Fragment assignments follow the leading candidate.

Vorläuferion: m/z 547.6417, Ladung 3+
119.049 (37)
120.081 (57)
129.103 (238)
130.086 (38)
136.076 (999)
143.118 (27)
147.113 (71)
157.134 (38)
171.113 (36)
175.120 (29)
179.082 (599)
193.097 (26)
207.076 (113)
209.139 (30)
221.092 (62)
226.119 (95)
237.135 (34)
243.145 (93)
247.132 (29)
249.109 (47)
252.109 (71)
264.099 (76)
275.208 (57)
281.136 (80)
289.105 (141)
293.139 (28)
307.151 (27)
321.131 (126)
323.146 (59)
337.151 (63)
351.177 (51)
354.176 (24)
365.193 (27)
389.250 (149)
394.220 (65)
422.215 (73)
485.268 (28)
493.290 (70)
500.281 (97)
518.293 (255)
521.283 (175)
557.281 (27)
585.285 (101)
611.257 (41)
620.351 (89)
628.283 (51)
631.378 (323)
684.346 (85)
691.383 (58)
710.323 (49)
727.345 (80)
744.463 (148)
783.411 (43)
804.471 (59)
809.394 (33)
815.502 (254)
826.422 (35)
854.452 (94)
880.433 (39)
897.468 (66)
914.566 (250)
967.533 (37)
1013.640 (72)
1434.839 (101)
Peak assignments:
y1 +K	147.11
y2 +K	275.21
y3 +N	389.25
y4 +E	518.29
y5 +I	631.38
y6 +L	744.46
y7 +A	815.50
y8 +V	914.57
y9 +V	1013.64
y13	1434.84
b1 +(+43.01)-Y	207.08
b2 +G	264.10
b5 +LNH	628.28
b6 +V	727.35
b7 +V	826.42
b8 +A	897.47
y1-H2O	129.10
y1-NH3	130.09
y4-H2O	500.28
b5-NH3	611.26
b6-NH3	710.32
b7-NH3	809.39
b8-NH3	880.43
a1	179.08
int GL-CO	143.12
int GL	171.11
int HV-CO	209.14
int HV	237.14
int NK	243.15
int NH	252.11
int NHV	351.18
int LNH	365.19
int GLNH	422.22
imm(Y)	136.08
Top candidate: (+43.01)-YGLNHVVALIENKK
Probability correct: 0.90
Competing matches: n/a
Molecular formula: C74H121N21O21
Intensity explained: 71%
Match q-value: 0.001
Source protein: Large ribosomal subunit protein eL8A (RPL8A, P17076)
Position in protein: 134-147
Species: Saccharomyces cerevisiae
Measured neutral mass: 1639.903 Da
Order not fixed by the main ion series: L3-H5

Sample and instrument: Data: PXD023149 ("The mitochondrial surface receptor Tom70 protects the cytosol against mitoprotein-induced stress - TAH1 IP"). The sample under study is from Saccharomyces cerevisiae. Experimental condition: material: cell lysate; extract: GFP-Trap immunoprecipitate. The digesting enzyme was trypsin. Data were collected on Q Exactive HF. Note that fragments of known charge are reported as if singly charged.